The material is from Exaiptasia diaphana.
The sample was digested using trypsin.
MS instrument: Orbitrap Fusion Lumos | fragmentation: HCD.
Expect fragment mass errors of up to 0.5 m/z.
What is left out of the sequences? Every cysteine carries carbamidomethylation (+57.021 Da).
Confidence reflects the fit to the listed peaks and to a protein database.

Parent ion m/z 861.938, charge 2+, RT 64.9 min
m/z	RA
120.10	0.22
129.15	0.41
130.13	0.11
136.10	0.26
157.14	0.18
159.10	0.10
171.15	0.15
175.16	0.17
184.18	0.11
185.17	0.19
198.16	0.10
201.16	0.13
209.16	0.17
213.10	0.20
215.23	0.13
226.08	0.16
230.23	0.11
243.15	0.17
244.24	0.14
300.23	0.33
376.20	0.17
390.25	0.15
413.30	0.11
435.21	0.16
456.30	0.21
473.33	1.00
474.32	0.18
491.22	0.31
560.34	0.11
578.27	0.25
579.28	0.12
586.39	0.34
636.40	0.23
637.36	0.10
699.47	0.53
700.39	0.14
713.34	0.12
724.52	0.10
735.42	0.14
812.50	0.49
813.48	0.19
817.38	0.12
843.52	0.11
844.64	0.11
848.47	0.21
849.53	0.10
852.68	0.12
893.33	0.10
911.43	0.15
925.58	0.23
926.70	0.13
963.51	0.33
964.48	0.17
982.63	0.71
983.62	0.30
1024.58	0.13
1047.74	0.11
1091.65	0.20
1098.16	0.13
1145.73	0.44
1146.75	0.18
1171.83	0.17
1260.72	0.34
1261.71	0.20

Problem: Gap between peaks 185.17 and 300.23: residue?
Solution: With a residue mass of 115.03, aspartate (D) matches the gap of 115.06.

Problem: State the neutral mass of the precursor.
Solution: Using (m/z − 1.00728) × 2, the mass is 1721.861 Da.

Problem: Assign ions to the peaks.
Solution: Y immonium at 136.10, a2 or y1-H2O at 157.14, y1 at 175.16, b2 at 185.17, b3 at 300.23, y4 at 376.20, a4 at 435.21, y5-NH3 at 456.30, y5 at 473.33, y5 iso1 at 474.32, b5-H2O at 560.34, b5 at 578.27, b5 iso1 at 579.28, y6 at 586.39, y7 at 699.47, y7 iso1 at 700.39, a6 at 713.34, y8 at 812.50, y8 iso1 at 813.48, b8-H2O at 893.33, b8 at 911.43, y9 at 925.58, y9 iso1 at 926.70, y10 at 982.63, y10 iso1 at 983.62, b9 at 1024.58, y11 at 1145.73, y11 iso1 at 1146.75, y12 at 1260.72, y12 iso1 at 1261.71

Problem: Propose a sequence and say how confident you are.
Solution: SPDYDYGLILLPGSGR
Confidence: 0.99

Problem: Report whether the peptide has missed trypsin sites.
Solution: None were missed.